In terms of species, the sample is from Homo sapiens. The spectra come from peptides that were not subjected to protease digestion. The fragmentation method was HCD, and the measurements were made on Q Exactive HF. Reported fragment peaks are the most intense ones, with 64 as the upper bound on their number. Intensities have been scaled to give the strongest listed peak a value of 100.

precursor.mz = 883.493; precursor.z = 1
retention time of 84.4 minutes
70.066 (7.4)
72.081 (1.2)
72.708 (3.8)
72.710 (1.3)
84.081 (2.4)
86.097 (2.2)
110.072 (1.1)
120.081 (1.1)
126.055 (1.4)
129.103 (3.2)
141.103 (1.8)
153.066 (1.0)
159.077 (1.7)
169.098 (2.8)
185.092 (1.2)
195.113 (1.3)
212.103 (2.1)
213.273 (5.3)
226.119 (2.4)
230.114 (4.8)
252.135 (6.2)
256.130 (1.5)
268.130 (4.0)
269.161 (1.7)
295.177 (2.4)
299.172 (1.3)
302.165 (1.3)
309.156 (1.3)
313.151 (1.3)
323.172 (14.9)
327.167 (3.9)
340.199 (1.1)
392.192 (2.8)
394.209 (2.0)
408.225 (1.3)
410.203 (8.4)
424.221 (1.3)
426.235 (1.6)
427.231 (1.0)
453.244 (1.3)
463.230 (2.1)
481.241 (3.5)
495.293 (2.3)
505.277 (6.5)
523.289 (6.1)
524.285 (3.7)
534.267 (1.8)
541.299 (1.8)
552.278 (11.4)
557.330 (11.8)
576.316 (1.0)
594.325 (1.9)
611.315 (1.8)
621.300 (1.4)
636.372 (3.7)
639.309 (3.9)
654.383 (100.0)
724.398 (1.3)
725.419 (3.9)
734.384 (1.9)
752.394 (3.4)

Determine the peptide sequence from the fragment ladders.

Converting the precursor at m/z 883.493 (1+) to neutral mass gives 882.486 Da.

y series, C-terminal residue first, counted from water plus a proton (19.018):
y? 557.330: +538.312 = residues left unassigned
y? 654.383: +97.053 = P
y? 725.419: +71.036 = A
Last y ion to MH+: 158.07 = a gap, perhaps A + S, or G + T

In the b series, reading runs from the N-terminus and begins at a proton (1.007):
b2 159.077: +158.070 = a gap, perhaps A + S, or G + T
b3 230.114: +71.037 = A
b4 327.167: +97.053 = P
b5 424.221: +97.054 = P
b6 481.241: +57.020 = G
b7 552.278: +71.037 = A
b8 639.309: +87.031 = S
b9 752.394: +113.085 = L/I
The last b ion falls 113.09 short of MH+ minus water, which corresponds to L/I

Result: <158.070>APPGASLL, incomplete where a mass is shown. Read L as L or I.

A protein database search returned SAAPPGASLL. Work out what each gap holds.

158.070 = SA (calculated 158.069)
Its calculated mass is 882.481 Da, and the precursor gives 882.486.

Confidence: 99%
Peak annotations: 654.383 y7; 323.172 APPG internal; 557.330 y6; 552.278 b7; 410.203 PPGAS internal; 70.066 immonium P; 252.135 PPG internal; 523.289 PPGASL internal; 230.114 b3; 639.309 b8; 725.419 y8; 327.167 b4; 524.285 a7; 636.372 y7-H2O; 481.241 b6; 752.394 b9; 169.098 AP internal; 226.119 PGA internal; 86.097 immonium L/I; 463.230 b6-H2O; 734.384 b9-H2O; 141.103 AP-CO internal; 611.315 a8; 534.267 b7-H2O; 159.077 b2; 426.235 PGASL internal; 621.300 b8-H2O; 724.398 a9; 453.244 a6; 313.151 PGAS internal; 195.113 PP internal; 424.221 b5; 299.172 a4